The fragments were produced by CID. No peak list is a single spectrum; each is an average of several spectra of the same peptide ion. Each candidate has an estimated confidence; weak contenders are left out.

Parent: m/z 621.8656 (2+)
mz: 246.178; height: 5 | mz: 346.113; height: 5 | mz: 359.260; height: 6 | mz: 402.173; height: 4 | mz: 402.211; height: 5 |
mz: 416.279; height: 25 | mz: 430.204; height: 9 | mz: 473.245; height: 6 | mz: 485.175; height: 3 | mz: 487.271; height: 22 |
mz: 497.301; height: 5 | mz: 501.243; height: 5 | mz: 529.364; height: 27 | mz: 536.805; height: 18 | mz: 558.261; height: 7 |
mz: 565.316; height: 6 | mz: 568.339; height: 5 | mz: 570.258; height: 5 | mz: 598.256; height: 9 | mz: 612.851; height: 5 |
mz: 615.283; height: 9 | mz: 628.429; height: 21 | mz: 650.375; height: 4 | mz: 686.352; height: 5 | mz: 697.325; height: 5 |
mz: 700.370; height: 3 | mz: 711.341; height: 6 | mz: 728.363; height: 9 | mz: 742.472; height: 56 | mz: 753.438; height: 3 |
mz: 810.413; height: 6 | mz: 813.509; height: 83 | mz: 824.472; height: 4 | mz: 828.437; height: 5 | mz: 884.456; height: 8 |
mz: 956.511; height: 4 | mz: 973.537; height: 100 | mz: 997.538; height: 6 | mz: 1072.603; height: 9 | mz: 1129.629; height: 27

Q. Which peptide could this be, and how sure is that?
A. LGVC[Carbamidomethyl]ANVLGLVK
P(correct): 99%
Could also be: -

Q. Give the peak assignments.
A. y_2 = 246.18 | y_3 = 359.26 | y_4 = 416.28 | y_5 = 529.36 | y_6 = 628.43 | y_7 = 742.47 | y_8 = 813.51 | y_9 = 973.54 | y_9²⁺ = 487.27 | y_10 = 1072.60 | y_10²⁺ = 536.81 | y_11 = 1129.63 | y_11²⁺ = 565.32 | b_4 = 430.20 | b_5 = 501.24 | b_6 = 615.28 | b_9 = 884.46 | b_10 = 997.54 | y_9-NH3 = 956.51 | b_6-NH3 = 598.26 | b_7-NH3 = 697.33 | b_8-NH3 = 810.41 | a_4 = 402.21 | a_5 = 473.25 | precursor-H2O²⁺ = 612.85 | int(C[Carbamidomethyl]AN) = 346.11

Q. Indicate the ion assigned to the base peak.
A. The peak at m/z 973.537 belongs to y_9, i.e. the last 9 residues (CANVLGLVK), charge 1+.

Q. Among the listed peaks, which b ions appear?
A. b4, b5, b6, b9 and b10.

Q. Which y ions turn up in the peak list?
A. y2, y3, y4, y5, y6, y7, y8, y9, y10 and y11.

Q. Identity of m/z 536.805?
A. It is y_10²⁺ at m/z 536.805: the last 10 residues (VCANVLGLVK), charge 2+.